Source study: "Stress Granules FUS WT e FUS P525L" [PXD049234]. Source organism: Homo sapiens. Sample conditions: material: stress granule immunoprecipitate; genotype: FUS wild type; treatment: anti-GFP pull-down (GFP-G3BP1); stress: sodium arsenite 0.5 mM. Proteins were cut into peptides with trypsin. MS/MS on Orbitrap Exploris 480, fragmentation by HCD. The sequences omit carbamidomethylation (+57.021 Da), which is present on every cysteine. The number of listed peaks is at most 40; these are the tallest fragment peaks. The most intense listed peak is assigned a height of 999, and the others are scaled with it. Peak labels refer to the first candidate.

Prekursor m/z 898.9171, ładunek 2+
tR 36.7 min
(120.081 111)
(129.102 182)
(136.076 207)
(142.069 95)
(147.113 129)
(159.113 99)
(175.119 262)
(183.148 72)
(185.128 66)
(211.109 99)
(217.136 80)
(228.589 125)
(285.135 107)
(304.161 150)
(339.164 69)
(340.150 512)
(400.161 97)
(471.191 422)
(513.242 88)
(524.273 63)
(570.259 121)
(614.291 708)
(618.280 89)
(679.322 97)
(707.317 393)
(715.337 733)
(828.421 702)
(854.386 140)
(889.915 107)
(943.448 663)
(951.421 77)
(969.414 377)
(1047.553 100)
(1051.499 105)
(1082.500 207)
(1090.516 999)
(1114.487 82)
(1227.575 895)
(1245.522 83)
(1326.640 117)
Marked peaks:
ion	m/z
y9	1090.516
y10	1227.575
y6	715.337
y10(2+)	614.291
y7	828.421
y8	943.448
b3	340.150
b4	471.191
b6	707.317
b8	969.414
y1	175.119
b9	1082.500
y2	304.161
b7	854.386
b5	570.259
y11	1326.640
Imm-F	120.081
int(HF)	285.135
p-18(2+)	889.915
b2	211.109
int(HFD)	400.161
a6	679.322
y5	618.280
int(HFDL)	513.242
Plausible peptides: {"IN(-nh3)EMVHFDLPGQEER": "likely"}
Measured neutral mass: 1795.820 Da